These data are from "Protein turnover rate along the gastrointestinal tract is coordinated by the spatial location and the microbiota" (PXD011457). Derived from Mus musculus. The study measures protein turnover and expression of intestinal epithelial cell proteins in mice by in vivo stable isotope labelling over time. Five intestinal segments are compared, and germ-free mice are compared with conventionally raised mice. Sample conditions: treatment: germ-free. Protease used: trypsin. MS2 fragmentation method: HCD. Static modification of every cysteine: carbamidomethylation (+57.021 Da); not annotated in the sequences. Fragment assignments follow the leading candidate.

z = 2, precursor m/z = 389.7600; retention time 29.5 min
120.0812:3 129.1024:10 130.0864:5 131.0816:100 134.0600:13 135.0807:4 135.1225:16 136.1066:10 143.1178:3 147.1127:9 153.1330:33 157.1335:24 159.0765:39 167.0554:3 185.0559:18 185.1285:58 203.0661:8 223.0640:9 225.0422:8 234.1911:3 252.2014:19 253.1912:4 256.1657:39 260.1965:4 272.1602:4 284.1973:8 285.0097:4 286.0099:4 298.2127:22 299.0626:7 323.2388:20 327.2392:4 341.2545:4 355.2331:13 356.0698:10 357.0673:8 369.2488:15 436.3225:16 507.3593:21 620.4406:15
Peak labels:
mz,ion
131.08,a2
135.12,y1-H2O
136.11,y1-NH3
153.13,y1
157.13,int AL-CO
159.08,b2
185.13,int AL
234.19,y2-H2O
252.20,y2
256.17,int ALA
272.16,b3
284.20,int LAV
298.21,int LAL
323.24,y3
355.23,int ALAV
369.25,int ALAL
436.32,y4
507.36,y5
620.44,y6
Ranked matches:
  SALALAVK(+6): 99%
Mods: a heavy SILAC label on K8; Molecular formula: C29[13C]6H65N9O10; Calculated monoisotopic mass: 777.5056 Da; Source protein: Proteasome subunit alpha type-4 (Psma4, Q9R1P0); Protein positions: 188-195; Protein's organism: Mus musculus; Neutral mass: 777.505 Da